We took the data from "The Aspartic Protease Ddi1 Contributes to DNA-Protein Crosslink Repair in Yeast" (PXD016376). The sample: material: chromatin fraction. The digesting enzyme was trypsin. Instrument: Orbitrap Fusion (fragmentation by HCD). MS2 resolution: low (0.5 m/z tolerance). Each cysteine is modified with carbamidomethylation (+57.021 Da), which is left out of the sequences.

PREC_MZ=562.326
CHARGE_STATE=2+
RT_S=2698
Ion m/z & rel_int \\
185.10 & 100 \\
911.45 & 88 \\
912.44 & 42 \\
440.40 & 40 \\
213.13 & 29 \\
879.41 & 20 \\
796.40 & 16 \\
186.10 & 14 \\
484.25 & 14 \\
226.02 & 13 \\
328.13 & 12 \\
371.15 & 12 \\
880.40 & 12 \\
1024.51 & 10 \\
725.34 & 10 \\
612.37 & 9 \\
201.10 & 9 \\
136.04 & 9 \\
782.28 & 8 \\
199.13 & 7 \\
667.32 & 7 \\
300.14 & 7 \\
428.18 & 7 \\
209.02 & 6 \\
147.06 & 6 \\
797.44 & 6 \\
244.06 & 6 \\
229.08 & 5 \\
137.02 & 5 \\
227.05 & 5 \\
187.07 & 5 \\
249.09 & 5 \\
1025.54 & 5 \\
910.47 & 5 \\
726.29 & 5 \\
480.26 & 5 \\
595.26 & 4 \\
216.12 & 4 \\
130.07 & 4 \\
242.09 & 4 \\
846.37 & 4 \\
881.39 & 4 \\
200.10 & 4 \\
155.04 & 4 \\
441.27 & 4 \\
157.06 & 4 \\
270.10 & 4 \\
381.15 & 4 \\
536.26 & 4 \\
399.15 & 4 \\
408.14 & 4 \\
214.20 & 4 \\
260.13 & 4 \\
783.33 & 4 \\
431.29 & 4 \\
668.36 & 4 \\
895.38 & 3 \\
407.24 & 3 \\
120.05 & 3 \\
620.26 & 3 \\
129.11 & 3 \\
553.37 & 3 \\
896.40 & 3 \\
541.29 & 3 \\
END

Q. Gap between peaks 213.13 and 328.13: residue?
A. The gap amounts to 115.00; the matching residue is aspartate (D) at residue mass 115.03.

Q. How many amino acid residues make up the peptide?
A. A total of 10 residues.

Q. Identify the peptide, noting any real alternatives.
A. VIDALQLTDK[Label:13C(6)15N(2)], 99%

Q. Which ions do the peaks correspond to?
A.
155.04,y1
185.10,a2
213.13,b2
270.10,y2
300.14,a3
328.13,b3
371.15,y3
381.15,b4-H2O
399.15,b4
484.25,y4
553.37,prec-H2O^2
595.26,y5-NH3
612.37,y5
725.34,y6
726.29,y6 13C
796.40,y7
797.44,y7 13C
911.45,y8
912.44,y8 13C
1024.51,y9
1025.54,y9 13C

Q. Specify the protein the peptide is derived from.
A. Peroxiredoxin PRX1, mitochondrial (PRX1, P34227), residues 206 to 215.

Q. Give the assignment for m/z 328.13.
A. The annotation at m/z 328.13 is b3, which stands for the first 3 residues (VID), charge 1+.